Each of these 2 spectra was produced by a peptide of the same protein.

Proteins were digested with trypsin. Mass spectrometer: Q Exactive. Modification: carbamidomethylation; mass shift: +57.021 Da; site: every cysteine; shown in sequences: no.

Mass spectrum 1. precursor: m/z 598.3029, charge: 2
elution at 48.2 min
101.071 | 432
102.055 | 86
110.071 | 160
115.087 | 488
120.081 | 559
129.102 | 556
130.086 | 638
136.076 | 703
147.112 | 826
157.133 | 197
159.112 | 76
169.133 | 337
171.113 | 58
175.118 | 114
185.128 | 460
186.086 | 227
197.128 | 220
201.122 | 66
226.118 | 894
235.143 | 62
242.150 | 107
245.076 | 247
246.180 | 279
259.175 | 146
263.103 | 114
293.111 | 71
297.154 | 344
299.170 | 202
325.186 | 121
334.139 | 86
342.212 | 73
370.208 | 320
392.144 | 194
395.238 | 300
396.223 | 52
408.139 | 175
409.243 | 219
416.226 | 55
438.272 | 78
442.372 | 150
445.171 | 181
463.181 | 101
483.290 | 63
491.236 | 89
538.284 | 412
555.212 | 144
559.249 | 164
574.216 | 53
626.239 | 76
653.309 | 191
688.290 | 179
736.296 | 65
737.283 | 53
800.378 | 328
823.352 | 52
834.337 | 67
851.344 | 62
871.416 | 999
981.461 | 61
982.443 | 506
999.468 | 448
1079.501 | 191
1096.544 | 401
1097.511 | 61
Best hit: VPQAFDEYVK
Posterior probability: 0.99
Peak assignments: 871.416: y7, 226.118: internal PQ, 147.112: y1, 136.076: Imm-Y, 130.086: y1-NH3, 120.081: Imm-F, 129.102: y1-H2O, 982.443: y8-NH3, 999.468: y8, 101.071: Imm-Q, 538.284: y4, 297.154: internal PQA, 169.133: a2, 800.378: y6, 246.180: y2, 245.076: internal DE, 197.128: b2, 409.243: y3, 392.144: internal FDE, 653.309: y5, 1079.501: y9-NH3, 688.290: internal PQAFDE, 408.139: internal DEY, 559.249: internal PQAFD, 325.186: b3, 263.103: internal FD, 463.181: internal AFDE, 491.236: y8-H2O^2+, 102.055: Imm-E, 334.139: internal AFD, 293.111: internal EY, 981.461: y8-H2O, 396.223: b4

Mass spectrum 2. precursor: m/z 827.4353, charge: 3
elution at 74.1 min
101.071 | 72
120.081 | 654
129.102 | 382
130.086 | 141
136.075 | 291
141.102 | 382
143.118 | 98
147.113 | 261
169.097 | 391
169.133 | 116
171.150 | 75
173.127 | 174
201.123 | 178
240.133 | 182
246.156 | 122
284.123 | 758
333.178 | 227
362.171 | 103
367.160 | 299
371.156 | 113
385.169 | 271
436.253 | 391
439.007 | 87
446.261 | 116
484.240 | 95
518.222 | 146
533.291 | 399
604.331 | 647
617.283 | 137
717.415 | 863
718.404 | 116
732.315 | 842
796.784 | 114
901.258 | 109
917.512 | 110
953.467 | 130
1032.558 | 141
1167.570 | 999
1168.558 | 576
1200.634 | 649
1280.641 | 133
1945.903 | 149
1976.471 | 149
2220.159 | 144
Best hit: (pyro)-QKPVPSGEFVDIPADTVIASIGEK
Posterior probability: 0.99
Peak assignments: 1167.570: b11, 717.415: y7, 284.123: internal PAD, 120.081: Imm-F, 1200.634: y12, 604.331: y6, 533.291: y5, 169.097: b3^2+, 436.253: b4, 129.102: y1-H2O, 385.169: internal PADT, 147.113: y1, 333.178: y3, 240.133: b2, 201.123: internal TV, 173.127: internal TV-CO, 518.222: internal PSGEF, 1032.558: y10, 130.086: y1-NH3, 1280.641: b12, 953.467: b9, 446.261: y4, 371.156: internal PSGE, 362.171: internal FVD, 484.240: internal PADTV, 101.071: Imm-Q

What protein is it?
4Fe-4S ferredoxin-type domain-containing protein (HMPREF9195_02062, A0AA87TFS3, Treponema medium).

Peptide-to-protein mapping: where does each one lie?
VPQAFDEYVK (115-124), QKPVPSGEFVDIPADTVIASIGEK (751-774).

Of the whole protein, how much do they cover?
Covered residues: 34/1009 (3%).